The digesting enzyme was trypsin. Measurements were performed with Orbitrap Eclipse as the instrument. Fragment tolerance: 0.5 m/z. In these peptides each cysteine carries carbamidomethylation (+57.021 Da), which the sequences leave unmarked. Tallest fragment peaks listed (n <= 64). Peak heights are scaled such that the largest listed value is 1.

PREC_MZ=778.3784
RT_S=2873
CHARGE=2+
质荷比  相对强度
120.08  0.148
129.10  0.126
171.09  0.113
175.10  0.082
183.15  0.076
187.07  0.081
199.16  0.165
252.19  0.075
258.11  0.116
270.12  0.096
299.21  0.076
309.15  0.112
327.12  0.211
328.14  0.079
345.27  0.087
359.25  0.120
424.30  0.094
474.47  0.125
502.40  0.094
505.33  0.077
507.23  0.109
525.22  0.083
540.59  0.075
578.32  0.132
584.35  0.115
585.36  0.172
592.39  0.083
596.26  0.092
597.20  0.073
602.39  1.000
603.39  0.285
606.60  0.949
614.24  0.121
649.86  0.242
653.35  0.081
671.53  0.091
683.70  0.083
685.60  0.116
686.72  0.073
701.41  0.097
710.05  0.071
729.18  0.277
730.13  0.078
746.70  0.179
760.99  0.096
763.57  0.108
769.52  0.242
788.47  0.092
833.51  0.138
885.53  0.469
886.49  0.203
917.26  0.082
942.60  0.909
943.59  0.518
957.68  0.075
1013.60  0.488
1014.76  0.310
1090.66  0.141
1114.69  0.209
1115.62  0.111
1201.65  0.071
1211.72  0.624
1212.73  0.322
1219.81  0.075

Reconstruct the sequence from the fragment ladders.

At charge 2+, a precursor m/z of 778.3784 gives a neutral mass of 1554.742 Da.

y series read C-terminus first; origin at water plus a proton (19.018):
y1 175.10: +156.08 = R
y? 505.33: +330.23 = a gap of unknown composition
y? 602.39: +97.06 = P
y? 701.41: +99.02 = V
y? 788.47: +87.06 = S
y? 885.53: +97.06 = P
y? 942.60: +57.07 = G
y? 1013.60: +71.00 = A
y? 1114.69: +101.09 = T
y? 1211.72: +97.03 = P
Last y -> MH+ (whole peptide): 344.03 = a gap of unknown composition

b ions read from the N-terminal end; the starting point is a proton (1.007):
b? 187.07: +186.06 = perhaps W, or A + D, or E + G, or S + V (order unknown)
b? 258.11: +71.04 = A
b? 345.27: +87.16 = S
b? 614.24: +268.97 = perhaps L/I + R (order unknown)
b? 671.53: +57.29 = G

So far the sequence reads {186.06}ASPTAGPSVP{330.23}R, with masses in place of the unread parts.

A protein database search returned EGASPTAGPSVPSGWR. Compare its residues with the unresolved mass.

186.06: EG, 186.064 by calculation
330.23: SGW, 330.133 by calculation
Whole peptide: calculated 1554.743 Da, measured 1554.742.

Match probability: 99%
Peak assignments: 175.10 [y1]; 187.07 [b2]; 258.11 [b3]; 327.12 [b4-H2O]; 345.27 [b4]; 424.30 [b5-H2O]; 505.33 [y4]; 525.22 [b6-H2O]; 584.35 [y5-H2O]; 585.36 [y5-NH3]; 596.26 [b7-H2O]; 602.39 [y5]; 603.39 [y5 isotope]; 606.60 [y12++]; 614.24 [b7]; 649.86 [y13++]; 653.35 [b8-H2O]; 671.53 [b8]; 685.60 [y14++]; 701.41 [y6]; 769.52 [prec-H2O++]; 788.47 [y7]; 885.53 [y8]; 886.49 [y8 isotope]; 942.60 [y9]; 943.59 [y9 isotope]; 1013.60 [y10]; 1014.76 [y10 isotope]; 1114.69 [y11]; 1115.62 [y11 isotope]; 1211.72 [y12]; 1212.73 [y12 isotope]